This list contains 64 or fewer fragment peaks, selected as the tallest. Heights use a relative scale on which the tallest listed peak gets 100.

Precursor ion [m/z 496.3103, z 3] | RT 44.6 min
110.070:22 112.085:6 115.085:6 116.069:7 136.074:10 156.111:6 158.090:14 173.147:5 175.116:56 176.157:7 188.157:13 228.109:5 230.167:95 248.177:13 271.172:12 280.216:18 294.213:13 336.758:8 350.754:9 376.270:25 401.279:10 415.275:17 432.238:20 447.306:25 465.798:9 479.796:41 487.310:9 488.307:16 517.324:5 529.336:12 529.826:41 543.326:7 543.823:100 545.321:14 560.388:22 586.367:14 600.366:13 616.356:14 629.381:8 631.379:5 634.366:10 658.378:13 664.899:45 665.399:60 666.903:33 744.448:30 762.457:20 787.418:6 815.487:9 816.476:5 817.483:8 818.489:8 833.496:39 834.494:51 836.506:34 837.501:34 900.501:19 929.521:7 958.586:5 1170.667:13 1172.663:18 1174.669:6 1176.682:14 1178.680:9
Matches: {"[TMT6plex]-K[TMT6plex]LEEQILR": "confident, 99%"}
Modifications: a TMT 6/10/11-plex tag on the N-terminus and a TMT 6/10/11-plex tag on K1
Monoisotopic mass: 1485.9285 Da
Precursor error: -13.0 ppm
Share of listed intensity explained: 35%
Protein match: PAXIP1-associated glutamate-rich protein 1A (Pagr1a, Q99L02)
Measured neutral mass: 1485.909 Da
Order not shown by the fragments: none
Interpreted peaks: y1 175.116 | y3 401.279 | y4 529.336 | y5 658.378 | y6 787.418 | y7 900.501 | b1^2 294.213 | b2^2 350.754 | b3^2 415.275 | b4 958.586 | b4^2 479.796 | b5^2 543.823 | b6^2 600.366 | y1-17 158.090 | y2-17 271.172 | imm R-17 112.085 | cleaved tag 230.167

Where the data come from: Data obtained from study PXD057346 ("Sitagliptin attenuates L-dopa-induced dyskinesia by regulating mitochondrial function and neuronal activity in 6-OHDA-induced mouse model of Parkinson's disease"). Biological source: Mus musculus. Recorded for this sample: run type: fraction series; material: striatum; mixed conditions: vehicle + L-dopa and sitagliptin + L-dopa; fraction: fraction 01. Proteins were subjected to digestion with trypsin. Instrument: Orbitrap Exploris 240 (fragmentation by HCD).